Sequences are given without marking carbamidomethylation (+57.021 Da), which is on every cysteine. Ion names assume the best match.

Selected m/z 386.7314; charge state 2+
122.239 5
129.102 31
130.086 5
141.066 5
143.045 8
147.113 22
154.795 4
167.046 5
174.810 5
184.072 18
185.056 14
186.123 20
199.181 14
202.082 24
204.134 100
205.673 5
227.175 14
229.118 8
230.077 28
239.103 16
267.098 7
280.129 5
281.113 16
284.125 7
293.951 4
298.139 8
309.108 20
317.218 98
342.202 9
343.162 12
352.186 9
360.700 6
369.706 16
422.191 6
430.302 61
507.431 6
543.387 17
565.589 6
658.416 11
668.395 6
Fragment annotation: y1 147.113 | y2 204.134 | y3 317.218 | y4 430.302 | y5 543.387 | y6 658.416 | b2 230.077 | b3 343.162 | y1-18 129.102 | y1-17 130.086 | y2-18 186.123 | a2 202.082 | int LI-28 199.181 | int LI 227.175 | int DL 229.118 | int DLI 342.202
Suggested sequence: NDLIIGK
How sure: near certain, 99%
Could also be: n/a
Modifications: none; Molecular formula: C34H61N9O11; Calculated mass: 771.4491 Da; Error: -1.0 ppm; Share of listed intensity explained: 69%; Cleavages seen: 6 of 6; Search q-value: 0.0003; Stretches of unproven order: none

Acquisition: Peptides were produced with trypsin as the protease. Instrument used: Orbitrap Exploris 480. Fragmentation used: HCD.